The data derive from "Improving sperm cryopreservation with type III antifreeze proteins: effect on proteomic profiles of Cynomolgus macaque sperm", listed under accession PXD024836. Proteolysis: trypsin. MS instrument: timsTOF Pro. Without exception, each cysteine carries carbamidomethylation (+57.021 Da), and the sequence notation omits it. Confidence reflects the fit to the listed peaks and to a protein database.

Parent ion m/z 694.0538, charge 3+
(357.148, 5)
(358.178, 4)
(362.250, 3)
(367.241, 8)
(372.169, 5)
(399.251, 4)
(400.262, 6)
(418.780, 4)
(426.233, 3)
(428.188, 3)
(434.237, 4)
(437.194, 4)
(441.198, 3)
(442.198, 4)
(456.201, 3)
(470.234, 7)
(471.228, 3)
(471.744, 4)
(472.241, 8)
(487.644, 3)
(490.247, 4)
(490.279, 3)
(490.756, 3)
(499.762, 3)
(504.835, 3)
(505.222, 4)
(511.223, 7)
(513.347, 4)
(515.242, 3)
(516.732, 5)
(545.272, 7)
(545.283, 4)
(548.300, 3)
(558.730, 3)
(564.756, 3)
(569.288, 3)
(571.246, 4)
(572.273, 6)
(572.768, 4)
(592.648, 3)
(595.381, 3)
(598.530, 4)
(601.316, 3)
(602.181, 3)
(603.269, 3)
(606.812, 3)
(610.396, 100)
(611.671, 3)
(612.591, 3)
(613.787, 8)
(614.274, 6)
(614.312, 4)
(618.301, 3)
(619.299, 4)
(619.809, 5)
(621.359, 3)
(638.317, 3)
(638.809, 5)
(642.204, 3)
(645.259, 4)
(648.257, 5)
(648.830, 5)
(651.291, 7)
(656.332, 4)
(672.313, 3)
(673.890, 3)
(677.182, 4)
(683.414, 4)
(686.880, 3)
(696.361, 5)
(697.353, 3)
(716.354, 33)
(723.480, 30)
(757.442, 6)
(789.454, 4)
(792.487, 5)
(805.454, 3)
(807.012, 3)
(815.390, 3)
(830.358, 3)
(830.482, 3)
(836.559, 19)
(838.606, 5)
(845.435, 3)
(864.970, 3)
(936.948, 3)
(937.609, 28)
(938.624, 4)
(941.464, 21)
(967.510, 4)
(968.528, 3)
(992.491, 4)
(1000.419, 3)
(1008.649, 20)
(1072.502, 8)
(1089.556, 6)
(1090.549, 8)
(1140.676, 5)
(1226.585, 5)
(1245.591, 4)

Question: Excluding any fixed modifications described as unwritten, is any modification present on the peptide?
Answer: Modifications to report: none.

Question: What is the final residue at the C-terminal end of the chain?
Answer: Lysine, symbol K.

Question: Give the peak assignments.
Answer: {"400.26": "y3 +RPK", "513.35": "y4 +L", "610.40": "y5 +P", "723.48": "y6 +L", "836.56": "y7 +L", "418.78": "y7(2+)", "937.61": "y8 +T", "1008.65": "y9 +A", "472.24": "b4", "569.29": "b5 +P", "716.35": "b6 +F", "941.46": "b8 +PQ", "1072.50": "b9 +M", "572.27": "b10(2+) +A", "673.89": "y12-18(2+)", "1226.59": "b11-18", "613.79": "b11-18(2+)", "367.24": "int(PLR)", "470.23": "int(PFPQ)", "672.31": "int(PFPQMA)"}

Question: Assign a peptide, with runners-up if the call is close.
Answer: KDIDPFPQMATLLPLRPK
Estimated confidence: 99%

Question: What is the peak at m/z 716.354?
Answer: What appears at m/z 716.354 is b6, namely the first 6 residues (KDIDPF), charge 1+.

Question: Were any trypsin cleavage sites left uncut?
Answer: n = 1; after K1.

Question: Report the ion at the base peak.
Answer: The peak at m/z 610.396 is assigned to y5, which represents the last 5 residues (PLRPK), charge 1+.